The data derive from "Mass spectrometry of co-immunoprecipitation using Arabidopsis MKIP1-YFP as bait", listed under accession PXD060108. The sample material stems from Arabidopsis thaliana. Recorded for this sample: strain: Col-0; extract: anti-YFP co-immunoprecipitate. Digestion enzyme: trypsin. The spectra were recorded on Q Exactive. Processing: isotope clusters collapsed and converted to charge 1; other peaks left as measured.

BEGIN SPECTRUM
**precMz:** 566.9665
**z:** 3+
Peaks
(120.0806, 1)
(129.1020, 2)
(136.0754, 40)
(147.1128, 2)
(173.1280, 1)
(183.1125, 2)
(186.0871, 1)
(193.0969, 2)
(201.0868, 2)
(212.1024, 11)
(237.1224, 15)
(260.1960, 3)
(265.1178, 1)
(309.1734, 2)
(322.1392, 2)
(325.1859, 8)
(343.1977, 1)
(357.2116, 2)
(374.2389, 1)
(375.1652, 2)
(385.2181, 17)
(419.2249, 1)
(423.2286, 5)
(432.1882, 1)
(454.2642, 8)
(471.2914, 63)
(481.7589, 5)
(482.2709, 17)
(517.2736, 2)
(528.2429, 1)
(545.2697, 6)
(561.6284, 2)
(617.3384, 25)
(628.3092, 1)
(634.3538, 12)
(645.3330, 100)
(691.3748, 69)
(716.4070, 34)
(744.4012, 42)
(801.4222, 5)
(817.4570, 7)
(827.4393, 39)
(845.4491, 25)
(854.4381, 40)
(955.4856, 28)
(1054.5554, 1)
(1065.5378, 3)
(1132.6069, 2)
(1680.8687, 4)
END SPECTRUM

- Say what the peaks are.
  120.0806 [b2-NH3(2+)], 129.1020 [y1-H2O], 136.0754 [immonium Y], 147.1128 [y1], 212.1024 [internal-PN], 237.1224 [internal-TY-CO], 260.1960 [y2], 265.1178 [internal-TY], 322.1392 [internal-TYG], 325.1859 [internal-PNL], 357.2116 [y3-NH3], 374.2389 [y3], 375.1652 [internal-YPN], 385.2181 [b3], 423.2286 [b7(2+)], 432.1882 [internal-GYPN], 454.2642 [y4-NH3], 471.2914 [y4], 482.2709 [b4], 617.3384 [a5], 628.3092 [b5-NH3], 634.3538 [y5], 645.3330 [b5], 691.3748 [y6], 716.4070 [a6], 744.4012 [b6], 817.4570 [a7], 827.4393 [b7-H2O], 845.4491 [b7], 854.4381 [y7], 955.4856 [y8], 1054.5554 [y9], 1065.5378 [b9]

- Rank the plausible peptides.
  RVEPYVTYGYPNLK
ID confidence: almost certain

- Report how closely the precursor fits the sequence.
  The calculated m/z is 566.9665, so the error is 0.0 ppm.

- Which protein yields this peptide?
  Large ribosomal subunit protein uL30x (RPL7C, P60039), residues 129 to 142 (other genes whose proteins hold it: 2).